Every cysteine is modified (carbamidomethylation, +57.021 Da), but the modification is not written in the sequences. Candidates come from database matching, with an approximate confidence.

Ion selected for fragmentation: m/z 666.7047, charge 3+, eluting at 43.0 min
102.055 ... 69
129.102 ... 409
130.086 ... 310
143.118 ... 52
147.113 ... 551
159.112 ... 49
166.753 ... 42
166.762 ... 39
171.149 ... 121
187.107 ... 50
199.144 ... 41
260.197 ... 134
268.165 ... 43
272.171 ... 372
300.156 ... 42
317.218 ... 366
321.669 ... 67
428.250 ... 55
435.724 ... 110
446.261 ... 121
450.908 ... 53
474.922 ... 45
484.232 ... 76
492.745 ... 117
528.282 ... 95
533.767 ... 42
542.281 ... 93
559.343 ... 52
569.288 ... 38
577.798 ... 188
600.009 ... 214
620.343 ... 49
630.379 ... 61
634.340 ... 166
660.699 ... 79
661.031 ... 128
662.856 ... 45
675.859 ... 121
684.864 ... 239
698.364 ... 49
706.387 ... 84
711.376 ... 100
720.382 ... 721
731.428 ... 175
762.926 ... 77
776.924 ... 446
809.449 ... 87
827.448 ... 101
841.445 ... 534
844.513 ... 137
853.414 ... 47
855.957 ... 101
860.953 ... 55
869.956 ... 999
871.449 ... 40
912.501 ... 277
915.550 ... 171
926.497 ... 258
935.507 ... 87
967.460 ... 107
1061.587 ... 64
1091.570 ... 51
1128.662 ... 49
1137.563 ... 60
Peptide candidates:
- AERREVENVAITALEGLK, 99%
Modified residues: none; Theoretical neutral mass: 1997.0906 Da; Intensity explained: 79%; Bonds covered: 13 of 17; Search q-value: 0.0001; Neutral mass: 1997.092 Da
Matched peaks: 102.055 -> imm. E; 129.102 -> y1-H2O; 130.086 -> y1-NH3; 147.113 -> y1; 159.112 -> y3++; 260.197 -> y2; 300.156 -> internal LEG; 317.218 -> y3; 321.669 -> b5++; 428.250 -> y4-H2O; 435.724 -> b7++; 446.261 -> y4; 484.232 -> b8-NH3++; 492.745 -> b8++; 533.767 -> b9-NH3++; 542.281 -> b9++; 559.343 -> y5; 569.288 -> b10-NH3++; 577.798 -> b10++; 600.009 -> y16+++; 620.343 -> y12-H2O++; 630.379 -> y6; 634.340 -> b11++; 660.699 -> p-H2O+++; 661.031 -> p-NH3+++; 675.859 -> b12-H2O++; 684.864 -> b12++; 711.376 -> b13-H2O++; 720.382 -> b13++; 731.428 -> y7; 776.924 -> b14++; 841.445 -> b15++; 844.513 -> y8; 853.414 -> b7-NH3; 860.953 -> b16-H2O++; 869.956 -> b16++; 915.550 -> y9; 926.497 -> b17++; 967.460 -> b8-NH3; 1128.662 -> y11; 1137.563 -> b10-NH3

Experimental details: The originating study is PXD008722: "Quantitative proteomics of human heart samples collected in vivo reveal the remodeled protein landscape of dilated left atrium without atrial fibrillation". The sample material stems from Homo sapiens. Conditions of this sample: material: right atrium biopsy; clinical group: mitral valve regurgitation; fraction: 6. Digestion enzyme: trypsin. Run on Q Exactive, fragmented with HCD.